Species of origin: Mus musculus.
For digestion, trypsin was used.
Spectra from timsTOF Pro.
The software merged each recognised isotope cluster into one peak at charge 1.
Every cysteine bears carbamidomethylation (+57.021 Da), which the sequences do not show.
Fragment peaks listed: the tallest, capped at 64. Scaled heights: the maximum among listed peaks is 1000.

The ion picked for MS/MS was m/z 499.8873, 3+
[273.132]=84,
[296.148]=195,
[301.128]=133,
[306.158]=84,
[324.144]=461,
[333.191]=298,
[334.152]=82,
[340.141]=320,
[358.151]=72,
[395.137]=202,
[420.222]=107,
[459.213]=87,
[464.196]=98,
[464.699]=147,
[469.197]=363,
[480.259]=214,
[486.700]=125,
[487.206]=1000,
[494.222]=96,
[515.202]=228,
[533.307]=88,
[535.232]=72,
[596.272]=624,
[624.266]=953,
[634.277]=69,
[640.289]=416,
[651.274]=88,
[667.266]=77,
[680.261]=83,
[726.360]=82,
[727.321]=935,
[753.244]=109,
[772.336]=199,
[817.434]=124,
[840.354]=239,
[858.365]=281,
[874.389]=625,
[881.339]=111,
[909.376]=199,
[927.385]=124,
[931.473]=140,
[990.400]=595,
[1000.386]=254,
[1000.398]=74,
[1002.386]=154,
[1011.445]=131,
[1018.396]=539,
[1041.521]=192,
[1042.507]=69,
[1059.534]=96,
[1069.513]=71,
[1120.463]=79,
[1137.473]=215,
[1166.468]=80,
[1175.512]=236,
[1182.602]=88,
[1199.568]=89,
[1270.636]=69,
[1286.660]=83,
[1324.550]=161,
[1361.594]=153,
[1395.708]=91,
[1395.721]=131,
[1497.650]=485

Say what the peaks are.
333.191 -> y2, 480.259 -> y3, 640.289 -> y4, 727.321 -> y5, 874.389 -> y6, 1011.445 -> y7, 324.144 -> b2, 487.206 -> b3, 624.266 -> b4, 858.365 -> b6, 1018.396 -> b7, 469.197 -> b3-H2O, 840.354 -> b6-H2O, 1000.386 -> b7-H2O, 667.266 -> b9-H2O²⁺, 296.148 -> a2, 459.213 -> a3, 596.272 -> a4, 990.400 -> a7, 1497.650 -> precursor, 273.132 -> YH-CO internal, 301.128 -> YH internal, 306.158 -> FW-CO internal, 334.152 -> FW internal, 395.137 -> FSC internal, 535.232 -> YHFS internal, 634.277 -> WYHF internal

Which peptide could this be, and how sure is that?
1. HWYHFSCFWK, very high

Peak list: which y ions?
y2, y3, y4, y5, y6 and y7.